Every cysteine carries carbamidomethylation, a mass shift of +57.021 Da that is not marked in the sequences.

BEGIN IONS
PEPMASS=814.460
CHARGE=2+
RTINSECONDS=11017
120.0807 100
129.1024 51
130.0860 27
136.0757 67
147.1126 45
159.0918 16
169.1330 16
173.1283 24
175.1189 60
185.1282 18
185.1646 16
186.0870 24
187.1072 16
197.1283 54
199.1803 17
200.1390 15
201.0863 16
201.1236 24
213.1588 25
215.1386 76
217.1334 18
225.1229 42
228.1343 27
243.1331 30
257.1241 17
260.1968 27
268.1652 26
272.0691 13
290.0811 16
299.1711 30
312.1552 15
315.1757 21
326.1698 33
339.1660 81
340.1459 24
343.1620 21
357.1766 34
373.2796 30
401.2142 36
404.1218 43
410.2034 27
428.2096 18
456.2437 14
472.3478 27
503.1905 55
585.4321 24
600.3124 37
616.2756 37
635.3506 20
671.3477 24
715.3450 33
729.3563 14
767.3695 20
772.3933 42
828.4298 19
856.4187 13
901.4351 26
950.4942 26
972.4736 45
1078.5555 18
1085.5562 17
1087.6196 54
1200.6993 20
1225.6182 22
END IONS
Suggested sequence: ELNAICDQVLVLLK (secure, 99%)
Chemical formula: C72H126N18O22S
Bond coverage: 9 of 13
Protein match: 14-3-3 protein, putative (G4LUI7)
Location: 100-113
Observed mass: 1626.905 Da
Order not shown by the fragments: E1-L2, C6-V9
Identified fragments: 129.1024 = y1-H2O; 130.0860 = y1-NH3; 147.1126 = y1; 215.1386 = a2; 225.1229 = b2-H2O; 243.1331 = b2; 260.1968 = y2; 299.1711 = internal-LNA; 339.1660 = b3-H2O; 340.1459 = b3-NH3; 343.1620 = internal-DQV; 357.1766 = b3; 373.2796 = y3; 404.1218 = internal-CDQ; 410.2034 = b4-H2O; 428.2096 = b4; 456.2437 = internal-DQVL; 472.3478 = y4; 503.1905 = internal-CDQV; 585.4321 = y5; 1087.6196 = y9; 1200.6993 = y10
Probable second peptide in the scan: VSVFAPVELESEALAETAAQPER (3+), giving 175.1189 = y1; 187.1072 = b2; 401.2142 = y3; 600.3124 = y5; 671.3477 = y6; 772.3933 = y7; 901.4351 = y8; 972.4736 = y9; 1085.5562 = y10

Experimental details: Species: Schistosoma mansoni. Sample details: material: male posterior third (back end); time: adult, 45 days after mouse infection; sex: male. Protein digestion was performed with trypsin.